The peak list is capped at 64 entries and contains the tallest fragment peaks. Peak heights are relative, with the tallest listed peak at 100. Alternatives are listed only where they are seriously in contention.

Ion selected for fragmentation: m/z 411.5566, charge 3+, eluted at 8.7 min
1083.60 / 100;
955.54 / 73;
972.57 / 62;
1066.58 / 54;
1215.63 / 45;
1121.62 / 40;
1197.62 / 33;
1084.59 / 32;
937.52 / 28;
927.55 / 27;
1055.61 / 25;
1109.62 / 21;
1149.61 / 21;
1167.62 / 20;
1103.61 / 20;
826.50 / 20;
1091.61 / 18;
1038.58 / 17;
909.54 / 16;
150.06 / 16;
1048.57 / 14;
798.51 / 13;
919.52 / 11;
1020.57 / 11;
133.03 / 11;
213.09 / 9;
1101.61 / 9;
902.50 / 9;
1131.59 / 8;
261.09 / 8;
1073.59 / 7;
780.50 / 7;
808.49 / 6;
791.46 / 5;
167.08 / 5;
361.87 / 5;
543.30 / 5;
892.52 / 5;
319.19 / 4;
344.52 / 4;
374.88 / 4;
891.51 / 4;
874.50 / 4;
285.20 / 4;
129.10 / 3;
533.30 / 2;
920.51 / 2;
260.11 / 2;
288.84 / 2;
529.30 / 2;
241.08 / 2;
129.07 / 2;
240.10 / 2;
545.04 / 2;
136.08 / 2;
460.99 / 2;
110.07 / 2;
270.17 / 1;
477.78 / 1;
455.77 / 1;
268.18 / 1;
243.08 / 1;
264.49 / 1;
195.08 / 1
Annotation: 150.06 (y(1) +M), 285.20 (b(2) +RK), 826.50 (b(6)), 955.54 (b(7) +E), 1083.60 (b(8) +Q), 260.11 (y(2)-H2O), 261.09 (y(2)-NH3), 268.18 (b(2)-NH3), 808.49 (b(6)-H2O), 1066.58 (b(8)-NH3), 533.30 (b(8)-H2O++), 798.51 (a(6)), 927.55 (a(7)), 1055.61 (a(8))
Proposed sequence: RKRKQEEQM (98%)
Error: +2.0 ppm
Intensity explained: 39%
Backbone bonds with an ion: 4 of 8
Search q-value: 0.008
Source protein: PC4 and SFRS1-interacting protein (PSIP1, O75475)
Residues: 314-322
Protein's organism: Homo sapiens
Observed mass: 1231.648 Da

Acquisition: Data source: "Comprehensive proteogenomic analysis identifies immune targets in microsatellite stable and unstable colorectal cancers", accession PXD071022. Sample from Homo sapiens. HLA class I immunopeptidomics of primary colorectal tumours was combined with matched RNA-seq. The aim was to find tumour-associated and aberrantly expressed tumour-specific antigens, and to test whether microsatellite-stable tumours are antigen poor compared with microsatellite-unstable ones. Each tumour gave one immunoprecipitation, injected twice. Recorded for this sample: material: primary tumor tissue (colon); clinical group: colorectal adenocarcinoma; extract: HLA class I peptides (W6/32 immunoprecipitation). Peptides analyzed as is, no protease digest. The experiment used Orbitrap Ascend as its mass spectrometer.